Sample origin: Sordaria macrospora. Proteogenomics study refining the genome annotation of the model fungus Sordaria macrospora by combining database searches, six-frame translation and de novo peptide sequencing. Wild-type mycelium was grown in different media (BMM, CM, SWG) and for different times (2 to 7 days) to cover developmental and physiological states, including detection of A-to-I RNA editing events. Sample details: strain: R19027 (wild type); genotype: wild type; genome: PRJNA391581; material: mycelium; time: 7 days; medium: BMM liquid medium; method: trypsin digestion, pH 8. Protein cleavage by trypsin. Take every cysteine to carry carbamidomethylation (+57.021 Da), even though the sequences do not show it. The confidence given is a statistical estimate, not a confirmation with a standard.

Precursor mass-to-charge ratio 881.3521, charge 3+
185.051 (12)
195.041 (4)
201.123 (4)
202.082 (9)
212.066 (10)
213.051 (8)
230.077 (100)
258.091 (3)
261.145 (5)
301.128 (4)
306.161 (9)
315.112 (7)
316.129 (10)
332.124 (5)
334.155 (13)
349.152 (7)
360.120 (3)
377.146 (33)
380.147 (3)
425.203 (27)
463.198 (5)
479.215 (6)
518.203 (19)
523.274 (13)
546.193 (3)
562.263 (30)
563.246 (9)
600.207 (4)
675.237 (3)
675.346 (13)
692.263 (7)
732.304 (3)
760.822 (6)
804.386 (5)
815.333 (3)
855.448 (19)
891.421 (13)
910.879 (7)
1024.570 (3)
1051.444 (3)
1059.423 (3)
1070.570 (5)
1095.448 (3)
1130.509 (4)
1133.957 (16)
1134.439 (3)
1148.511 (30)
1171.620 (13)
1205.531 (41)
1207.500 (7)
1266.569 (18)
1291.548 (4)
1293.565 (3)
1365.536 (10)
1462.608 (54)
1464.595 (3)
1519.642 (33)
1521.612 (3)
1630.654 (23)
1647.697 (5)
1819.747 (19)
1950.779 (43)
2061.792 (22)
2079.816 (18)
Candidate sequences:
- DNFWEMGDQGPCGPCSEIHYDK: 0.99
Calculated monoisotopic mass: 2641.0308 Da | Mass error: +1.4 ppm | Residues whose order the peaks leave open: D1-N2, G7-D8, Y20-K22
Fragment assignments:
* 202.082 = a2
* 212.066 = b2-H2O
* 213.051 = b2-NH3
* 230.077 = b2
* 258.091 = int(PC)
* 301.128 = int(HY)
* 306.161 = int(FW-CO)
* 315.112 = int(GPC)
* 316.129 = int(WE)
* 334.155 = int(FW)
* 349.152 = a3
* 360.120 = b3-NH3
* 377.146 = b3
* 425.203 = y3
* 463.198 = int(FWE)
* 546.193 = b4-NH3
* 562.263 = y4
* 675.237 = b5-NH3
* 675.346 = y5
* 692.263 = b5
* 804.386 = y6
* 815.333 = y14-H2O²⁺
* 891.421 = y7
* 1051.444 = y8
* 1130.509 = y9-H2O
* 1148.511 = y9
* 1205.531 = y10
* 1365.536 = y11
* 1462.608 = y12
* 1519.642 = y13
* 1630.654 = y14-NH3
* 1647.697 = y14
* 1819.747 = y16
* 1950.779 = y17
* 2061.792 = y18-H2O
* 2079.816 = y18
Further peaks fit a co-eluting peptide: VTYDITSKPPGTIELE (2+), giving b2 201.123, y2 261.145, b4 479.215, y8 855.448, y10 1070.570, y11 1171.620